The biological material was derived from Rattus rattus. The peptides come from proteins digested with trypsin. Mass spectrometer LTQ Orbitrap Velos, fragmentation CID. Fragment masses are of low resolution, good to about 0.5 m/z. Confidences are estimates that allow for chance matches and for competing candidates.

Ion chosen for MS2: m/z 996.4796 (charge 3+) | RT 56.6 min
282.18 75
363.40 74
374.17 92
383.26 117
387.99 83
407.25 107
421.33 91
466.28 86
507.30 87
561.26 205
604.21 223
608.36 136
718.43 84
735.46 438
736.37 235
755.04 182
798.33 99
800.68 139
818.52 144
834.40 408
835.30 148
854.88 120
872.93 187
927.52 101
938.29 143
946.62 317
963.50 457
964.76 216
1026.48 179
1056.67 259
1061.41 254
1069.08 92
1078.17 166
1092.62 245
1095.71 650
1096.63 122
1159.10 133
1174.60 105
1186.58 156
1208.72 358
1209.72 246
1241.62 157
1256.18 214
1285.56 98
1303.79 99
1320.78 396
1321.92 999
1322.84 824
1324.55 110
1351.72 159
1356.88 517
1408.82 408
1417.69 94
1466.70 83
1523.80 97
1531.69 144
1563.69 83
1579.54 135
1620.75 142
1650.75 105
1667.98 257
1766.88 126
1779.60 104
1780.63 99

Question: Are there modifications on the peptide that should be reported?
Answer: Yes, as follows: an iTRAQ 8-plex tag on the N-terminus.

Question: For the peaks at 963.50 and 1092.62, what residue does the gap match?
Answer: With a residue mass of 129.04, glutamate (E) matches the gap of 129.12.

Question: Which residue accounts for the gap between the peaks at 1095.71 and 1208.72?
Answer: Spacing 113.01 -> leucine or isoleucine (L/I), residue mass 113.08.

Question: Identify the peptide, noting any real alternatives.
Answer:
1. (itraq8)-ALDTLYNIISNDEEEEVEENSTR	99%

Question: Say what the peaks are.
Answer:
- y3, 363.40
- y6-NH3, 718.43
- y6, 735.46
- y6 iso1, 736.37
- b5-H2O, 800.68
- b5, 818.52
- y7, 834.40
- y7 iso1, 835.30
- y16 2+ or y8-NH3, 946.62
- y8, 963.50
- y9, 1092.62
- b7, 1095.71
- b7 iso1, 1096.63
- b8, 1208.72
- b8 iso1, 1209.72
- b19 2+, 1256.18
- b9-H2O, 1303.79
- b9, 1321.92
- b9 iso1, 1322.84
- b21 2+, 1356.88
- b10, 1408.82
- y13, 1579.54
- b13, 1766.88

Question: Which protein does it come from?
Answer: General vesicular transport factor p115 (Uso1, P41542, Rattus norvegicus), residues 82 to 104.

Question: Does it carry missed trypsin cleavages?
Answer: Zero missed sites.

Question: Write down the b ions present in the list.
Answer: b5, b7, b8, b9, b10, b13, b19 and b21.